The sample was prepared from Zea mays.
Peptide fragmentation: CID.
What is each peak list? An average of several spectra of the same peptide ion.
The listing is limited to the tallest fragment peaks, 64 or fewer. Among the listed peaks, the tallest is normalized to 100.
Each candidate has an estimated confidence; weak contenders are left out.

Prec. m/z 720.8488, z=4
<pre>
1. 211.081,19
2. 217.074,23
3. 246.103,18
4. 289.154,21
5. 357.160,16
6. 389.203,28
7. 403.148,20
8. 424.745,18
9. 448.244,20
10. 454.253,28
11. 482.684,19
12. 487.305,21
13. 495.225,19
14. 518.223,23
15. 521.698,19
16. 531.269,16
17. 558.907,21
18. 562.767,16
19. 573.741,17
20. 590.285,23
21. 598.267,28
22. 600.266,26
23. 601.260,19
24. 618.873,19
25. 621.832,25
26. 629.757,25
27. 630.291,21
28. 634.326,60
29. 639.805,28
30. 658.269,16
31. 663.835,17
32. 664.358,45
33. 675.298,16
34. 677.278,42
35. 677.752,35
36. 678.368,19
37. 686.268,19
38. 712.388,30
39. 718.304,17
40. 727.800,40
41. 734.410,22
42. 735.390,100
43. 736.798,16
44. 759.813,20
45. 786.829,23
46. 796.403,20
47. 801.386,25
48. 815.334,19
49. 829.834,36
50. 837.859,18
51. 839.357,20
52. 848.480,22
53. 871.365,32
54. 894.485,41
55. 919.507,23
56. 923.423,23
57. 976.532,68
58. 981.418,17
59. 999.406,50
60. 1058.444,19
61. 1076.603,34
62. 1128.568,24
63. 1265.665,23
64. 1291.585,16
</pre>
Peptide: FHQGQSGEQGSGGGGVFGMVGALAQEFLK [0.90]
Mods: none
Molecular formula: C126H190N36O40S
Bonds covered: 10 of 28
Order not shown by the fragments: F1-Q5, S6-E8, G10-G15, V16-G18, M19-V20, Q25-K29
Peaks accounted for:
m/z 664.36: y5
m/z 735.39: y6
m/z 848.48: y7
m/z 424.75: y7++
m/z 919.51: y8
m/z 976.53: y9
m/z 598.27: b5
m/z 871.37: b8
m/z 999.41: b9
m/z 686.27: b15++
m/z 837.86: b18++
m/z 981.42: b21++
m/z 677.28: b15-H2O++
m/z 677.75: b15-NH3++